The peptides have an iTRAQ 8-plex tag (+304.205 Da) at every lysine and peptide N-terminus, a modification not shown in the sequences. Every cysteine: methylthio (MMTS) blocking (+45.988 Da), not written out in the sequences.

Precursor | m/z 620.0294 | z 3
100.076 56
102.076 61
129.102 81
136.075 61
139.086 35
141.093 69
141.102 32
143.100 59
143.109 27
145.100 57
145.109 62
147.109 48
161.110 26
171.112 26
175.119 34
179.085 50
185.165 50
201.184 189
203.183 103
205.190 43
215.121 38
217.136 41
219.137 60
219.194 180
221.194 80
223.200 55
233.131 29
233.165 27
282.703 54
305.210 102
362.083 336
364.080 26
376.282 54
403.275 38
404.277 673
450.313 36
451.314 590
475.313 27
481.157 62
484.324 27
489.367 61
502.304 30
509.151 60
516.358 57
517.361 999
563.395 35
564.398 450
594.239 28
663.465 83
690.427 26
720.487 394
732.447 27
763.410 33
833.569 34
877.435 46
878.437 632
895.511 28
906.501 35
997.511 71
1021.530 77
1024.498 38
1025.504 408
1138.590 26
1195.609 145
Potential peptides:
#1 VIPCDFIGVIK [almost certain]
PTMs: only the fixed ones
Monoisotopic mass: 1857.0718 Da
Explained intensity: 69%
Cleavages seen: 9 of 10
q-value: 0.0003
Measured neutral mass: 1857.066 Da
Order not fixed by the main ion series: P3-C4
Fragment annotation:
171.112 → internal-IG
282.703 → y2++
305.210 → intact tag
362.083 → internal-PCD
376.282 → a1+
404.277 → b1+
451.314 → y1+
489.367 → a2+
509.151 → internal-PCDF
517.361 → b2+
564.398 → y2+
663.465 → y3+
720.487 → y4+
763.410 → b4+
833.569 → y5+
878.437 → b5+
997.511 → a6+
1025.504 → b6+
1138.590 → b7+
1195.609 → b8+

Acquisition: The sample is from Triticum aestivum. Experimental condition: strain: near-isogenic line pair qDSI.4B.1-8; material: flag leaf; time: 7 days after anthesis; fraction: 8. Cleavage enzyme: trypsin. Source instrument: Q Exactive HF.